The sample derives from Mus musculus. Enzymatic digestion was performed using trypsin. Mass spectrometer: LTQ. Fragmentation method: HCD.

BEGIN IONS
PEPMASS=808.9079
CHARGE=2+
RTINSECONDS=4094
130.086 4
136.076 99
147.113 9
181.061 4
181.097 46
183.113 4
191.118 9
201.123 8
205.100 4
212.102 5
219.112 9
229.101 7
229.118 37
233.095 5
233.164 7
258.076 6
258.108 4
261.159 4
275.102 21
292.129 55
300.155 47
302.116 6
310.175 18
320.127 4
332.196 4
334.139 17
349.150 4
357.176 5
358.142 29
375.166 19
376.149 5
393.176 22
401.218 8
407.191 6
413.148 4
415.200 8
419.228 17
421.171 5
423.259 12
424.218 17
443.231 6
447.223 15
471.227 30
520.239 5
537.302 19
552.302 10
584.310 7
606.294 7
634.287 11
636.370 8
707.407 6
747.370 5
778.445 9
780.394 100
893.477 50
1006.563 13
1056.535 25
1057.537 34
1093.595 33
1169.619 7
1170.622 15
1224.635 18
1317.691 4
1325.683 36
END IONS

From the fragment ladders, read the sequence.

The precursor appears at m/z 808.9079 with charge 2+; its neutral mass is 1615.801 Da.

y series, read from the C-terminus, beginning at water plus a proton (19.018):
y1 147.113: +128.095 = K
y2 310.175: +163.062 = Y
y3 423.259: +113.084 = L/I
y4 552.302: +129.043 = E
y6 780.394: +228.092 = a gap that may be D + L/I, or E + V, or M + P, or N + N (this step gives no order)
y7 893.477: +113.083 = L/I
y8 1006.563: +113.086 = L/I
y9 1093.595: +87.032 = S
y10 1224.635: +131.040 = M
y11 1325.683: +101.048 = T
Gap from the last y ion to MH+: 291.13 = a gap that may be Q + Y (this step gives no order)

The b series goes from the N-terminus, and its starting value is a proton (1.007):
b2 292.129: +291.122 = a gap that may be Q + Y (this step gives no order)
b3 393.176: +101.047 = T

Sequence with mass gaps: [291.122 Da]TMSLL[228.092 Da]ELYK. L = Leu or Ile.

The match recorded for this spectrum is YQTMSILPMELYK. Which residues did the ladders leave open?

Gap 291.122 -> YQ (291.122)
Gap 228.092 -> PM (228.093)
Calculated mass 1615.799 Da; observed 1615.801 Da.

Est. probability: 0.99
Explained peaks: 780.394 y6, 136.076 imm. Y, 292.129 b2, 893.477 y7, 1325.683 y11, 1093.595 y9, 471.227 int. LPME, 358.142 int. PME, 393.176 b3, 275.102 b2-NH3, 375.166 b3-H2O, 310.175 y2, 1224.635 y10, 1006.563 y8, 423.259 y3, 634.287 int. PMELY, 552.302 y4, 147.113 y1, 201.123 int. SI, 229.101 int. PM, 302.116 int. TMS-H2O, 376.149 b3-NH3, 233.095 int. TM, 130.086 y1-NH3, 320.127 int. TMS, 205.100 int. TM-CO, 183.113 int. SI-H2O
Another precursor seems to contribute: LDAFIYDAAVLNYK, 2+, precursor 808.42. Ions: 229.118 b2, 300.155 b3, 424.218 y3, 447.223 b4, 537.302 y4, 636.370 y5, 707.407 y6, 778.445 y7, 1056.535 y9, 1169.619 y10